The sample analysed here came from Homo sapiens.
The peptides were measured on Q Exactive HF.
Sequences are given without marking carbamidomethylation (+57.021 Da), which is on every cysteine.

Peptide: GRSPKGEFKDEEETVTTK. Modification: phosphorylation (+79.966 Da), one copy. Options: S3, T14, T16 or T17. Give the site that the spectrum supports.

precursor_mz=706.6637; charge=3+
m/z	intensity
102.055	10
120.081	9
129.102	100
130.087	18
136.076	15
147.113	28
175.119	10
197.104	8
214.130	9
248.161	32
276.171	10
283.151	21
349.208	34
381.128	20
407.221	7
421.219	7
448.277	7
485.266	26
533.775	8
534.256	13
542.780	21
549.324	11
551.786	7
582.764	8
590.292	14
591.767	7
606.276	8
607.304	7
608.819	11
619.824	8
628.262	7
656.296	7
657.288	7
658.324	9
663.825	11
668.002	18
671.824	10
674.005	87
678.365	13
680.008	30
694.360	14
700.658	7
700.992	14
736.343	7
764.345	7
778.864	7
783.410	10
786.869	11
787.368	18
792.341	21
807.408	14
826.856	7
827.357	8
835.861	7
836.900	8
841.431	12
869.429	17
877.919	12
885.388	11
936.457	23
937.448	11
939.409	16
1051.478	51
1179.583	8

S3 is the modified position, so the peptide reads GRS[+79.9663]PKGEFKDEEETVTTK. A modification at S3 accounts for b7 at 792.341, y8 at 936.457 and y9 at 1051.478, whereas one at T14 does not. The assignment to S3 agrees with y3 at 349.208, y8 at 936.457 and y9 at 1051.478, while the assignment to T16 does not. The site that agrees with y2 at 248.161, y3 at 349.208 and y9 at 1051.478 is S3 and not T17.

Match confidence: almost certain, 99%
Explained peaks:
102.055,immonium E
120.081,immonium F
129.102,y1-H2O
130.087,y1-NH3
147.113,y1
197.104,b2-NH3
214.130,b2
248.161,y2
276.171,internal FK
283.151,b3-H3PO4
349.208,y3
381.128,b3
421.219,b8-H3PO4++
448.277,y4
485.266,b9-H3PO4++
534.256,b9++
542.780,b10-H3PO4++
549.324,y5
582.764,b10-H2O++
590.292,y10++
591.767,b10++
606.276,b5
607.304,b11-H3PO4++
656.296,b11++
663.825,y11++
671.824,b12-H3PO4++
674.005,precursor-H3PO4+++
678.365,y6
694.360,b7-H3PO4
700.658,precursor-H2O+++
700.992,precursor-NH3+++
736.343,b13-H3PO4++
764.345,a7
786.869,b14-H3PO4++
787.368,b14-H3PO4++ 13C
792.341,b7
807.408,y7
826.856,b14-H2O++
827.357,b14-H2O++ 13C
835.861,b14++
841.431,b8-H3PO4
869.429,y15++
885.388,b15++
936.457,y8
937.448,b17-H3PO4++
939.409,b8
1051.478,y9
1179.583,y10